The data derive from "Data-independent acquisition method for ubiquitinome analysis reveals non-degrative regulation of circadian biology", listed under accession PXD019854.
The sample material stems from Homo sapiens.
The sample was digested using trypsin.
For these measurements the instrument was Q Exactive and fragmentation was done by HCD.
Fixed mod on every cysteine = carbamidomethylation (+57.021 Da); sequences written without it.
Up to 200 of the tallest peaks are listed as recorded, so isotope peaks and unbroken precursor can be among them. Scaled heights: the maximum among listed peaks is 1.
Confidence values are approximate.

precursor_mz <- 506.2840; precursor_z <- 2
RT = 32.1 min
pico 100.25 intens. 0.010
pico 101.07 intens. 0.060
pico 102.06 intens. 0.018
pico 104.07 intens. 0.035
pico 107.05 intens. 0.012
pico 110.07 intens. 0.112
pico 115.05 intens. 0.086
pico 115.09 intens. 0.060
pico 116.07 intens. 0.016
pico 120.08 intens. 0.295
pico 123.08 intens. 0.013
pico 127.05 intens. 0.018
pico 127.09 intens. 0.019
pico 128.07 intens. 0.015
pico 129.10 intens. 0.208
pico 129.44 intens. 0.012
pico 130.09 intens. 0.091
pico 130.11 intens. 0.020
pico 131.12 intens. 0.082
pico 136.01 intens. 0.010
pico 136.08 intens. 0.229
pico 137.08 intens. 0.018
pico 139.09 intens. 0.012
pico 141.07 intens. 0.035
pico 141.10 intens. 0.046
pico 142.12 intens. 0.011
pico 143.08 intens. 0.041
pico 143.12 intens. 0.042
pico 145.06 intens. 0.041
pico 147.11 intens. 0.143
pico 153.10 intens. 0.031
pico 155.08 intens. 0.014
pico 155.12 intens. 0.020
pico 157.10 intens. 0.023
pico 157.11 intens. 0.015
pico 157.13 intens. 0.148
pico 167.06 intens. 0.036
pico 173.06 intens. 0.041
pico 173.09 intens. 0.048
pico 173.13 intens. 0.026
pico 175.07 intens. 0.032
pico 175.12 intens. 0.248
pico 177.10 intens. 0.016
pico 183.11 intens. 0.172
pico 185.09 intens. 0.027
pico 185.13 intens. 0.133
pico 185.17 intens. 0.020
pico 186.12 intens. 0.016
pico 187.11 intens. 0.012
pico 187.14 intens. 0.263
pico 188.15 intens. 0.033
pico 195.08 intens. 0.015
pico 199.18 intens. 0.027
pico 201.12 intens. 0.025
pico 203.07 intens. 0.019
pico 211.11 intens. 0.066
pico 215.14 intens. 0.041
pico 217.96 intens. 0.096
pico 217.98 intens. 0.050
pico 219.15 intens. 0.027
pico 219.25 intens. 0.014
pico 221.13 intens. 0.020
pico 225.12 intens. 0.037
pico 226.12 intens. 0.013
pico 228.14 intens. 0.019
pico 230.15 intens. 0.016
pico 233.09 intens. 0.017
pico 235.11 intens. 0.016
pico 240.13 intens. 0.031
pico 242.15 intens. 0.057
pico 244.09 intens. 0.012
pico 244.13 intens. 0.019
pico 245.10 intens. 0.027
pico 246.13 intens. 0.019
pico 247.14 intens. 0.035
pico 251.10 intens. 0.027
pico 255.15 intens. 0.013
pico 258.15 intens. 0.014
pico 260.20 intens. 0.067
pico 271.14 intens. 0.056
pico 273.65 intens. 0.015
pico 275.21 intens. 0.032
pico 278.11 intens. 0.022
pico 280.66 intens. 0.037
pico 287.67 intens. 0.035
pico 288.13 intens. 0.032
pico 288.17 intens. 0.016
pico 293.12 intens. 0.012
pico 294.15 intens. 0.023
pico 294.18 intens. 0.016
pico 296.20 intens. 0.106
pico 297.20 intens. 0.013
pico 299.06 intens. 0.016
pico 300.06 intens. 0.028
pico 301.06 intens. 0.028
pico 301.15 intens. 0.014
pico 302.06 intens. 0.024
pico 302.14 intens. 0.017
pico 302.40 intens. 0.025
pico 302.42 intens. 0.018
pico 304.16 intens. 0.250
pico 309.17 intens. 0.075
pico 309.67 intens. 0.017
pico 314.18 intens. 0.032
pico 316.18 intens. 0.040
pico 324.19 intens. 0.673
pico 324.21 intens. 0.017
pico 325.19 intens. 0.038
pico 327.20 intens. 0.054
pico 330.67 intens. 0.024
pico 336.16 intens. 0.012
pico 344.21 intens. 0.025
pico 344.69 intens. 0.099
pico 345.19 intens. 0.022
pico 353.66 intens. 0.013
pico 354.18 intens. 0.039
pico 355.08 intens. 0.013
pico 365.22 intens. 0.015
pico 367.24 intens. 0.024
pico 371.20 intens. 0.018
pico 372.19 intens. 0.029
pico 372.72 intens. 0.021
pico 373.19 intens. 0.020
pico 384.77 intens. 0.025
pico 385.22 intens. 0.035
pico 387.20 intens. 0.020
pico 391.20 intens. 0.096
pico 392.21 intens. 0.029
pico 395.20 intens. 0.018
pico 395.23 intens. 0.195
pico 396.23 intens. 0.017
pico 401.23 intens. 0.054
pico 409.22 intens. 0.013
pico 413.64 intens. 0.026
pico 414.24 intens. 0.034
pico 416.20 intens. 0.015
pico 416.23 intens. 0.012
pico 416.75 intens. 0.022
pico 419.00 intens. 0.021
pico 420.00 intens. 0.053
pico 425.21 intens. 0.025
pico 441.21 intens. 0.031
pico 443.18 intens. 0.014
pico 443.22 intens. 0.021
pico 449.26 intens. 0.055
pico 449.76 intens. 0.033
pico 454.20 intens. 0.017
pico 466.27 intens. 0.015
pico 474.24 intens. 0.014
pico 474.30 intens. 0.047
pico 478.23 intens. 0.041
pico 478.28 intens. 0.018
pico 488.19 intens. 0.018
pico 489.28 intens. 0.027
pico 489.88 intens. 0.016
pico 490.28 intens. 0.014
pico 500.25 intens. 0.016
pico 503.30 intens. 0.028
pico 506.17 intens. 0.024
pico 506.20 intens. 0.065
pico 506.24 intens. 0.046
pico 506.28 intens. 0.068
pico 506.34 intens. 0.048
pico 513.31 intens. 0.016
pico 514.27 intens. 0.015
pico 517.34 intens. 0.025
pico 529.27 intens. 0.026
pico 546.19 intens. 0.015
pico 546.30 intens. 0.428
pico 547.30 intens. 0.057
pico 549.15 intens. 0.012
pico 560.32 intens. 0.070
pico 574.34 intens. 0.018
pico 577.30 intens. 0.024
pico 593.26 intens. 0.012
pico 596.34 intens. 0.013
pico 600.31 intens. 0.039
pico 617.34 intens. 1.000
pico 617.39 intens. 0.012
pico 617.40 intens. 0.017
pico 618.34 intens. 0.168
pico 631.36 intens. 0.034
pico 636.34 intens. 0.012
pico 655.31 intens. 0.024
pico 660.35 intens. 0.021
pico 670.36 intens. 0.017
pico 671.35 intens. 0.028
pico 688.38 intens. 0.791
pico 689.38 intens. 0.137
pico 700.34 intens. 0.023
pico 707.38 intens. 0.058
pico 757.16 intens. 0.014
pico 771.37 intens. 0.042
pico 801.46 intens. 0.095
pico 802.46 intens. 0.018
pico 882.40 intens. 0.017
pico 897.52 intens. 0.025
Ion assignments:
y1 +R 175.12
y2 +E 304.16
y3 +K(gg) 546.30
y4 +A 617.34
y4(2+) 309.17
y5 +A 688.38
y5(2+) 344.69
y6 +L 801.46
y6(2+) 401.23
b2 +(pyro)-QV 211.11
b3 +L 324.19
b4 +A 395.23
b5 +A 466.27
y1-18 157.11
y3-17 529.27
y4-17 600.31
y5-18 670.36
y5-17 671.35
a2 183.11
a3 296.20
a4 367.24
internal AA-28 115.09
internal AA 143.08
internal LA-28 157.13
internal LA 185.13
internal AK(gg) 314.18
internal K(gg)E-18 354.18
internal K(gg)E 372.19
internal AAK(gg) 385.22
internal AK(gg)E-18 425.21
internal AK(gg)E 443.22
internal AAK(gg)E 514.27
Imm-Q 101.07
Imm-E 102.06
a3 13C 297.20
y4(2+) 13C 309.67
b3 13C 325.19
y5(2+) 13C 345.19
b4 13C 396.23
y3 13C 547.30
y4 13C 618.34
y5 13C 689.38
y6 13C 802.46
First choice: (pyro)-QVLAAK(gg)ER (confidence 99%)
Modifications: cyclisation to pyroglutamate on the N-terminus and a diglycine remnant of ubiquitin on K6; Formula: C43H74N14O14; Theoretical neutral mass: 1010.5509 Da; Mass error: +2.5 ppm; From protein: Tumor protein D54 (TPD52L2, O43399); Position in protein: 65-72; Taxon: Homo sapiens; Measured neutral mass: 1010.553 Da; Order taken from the database: Q1-V2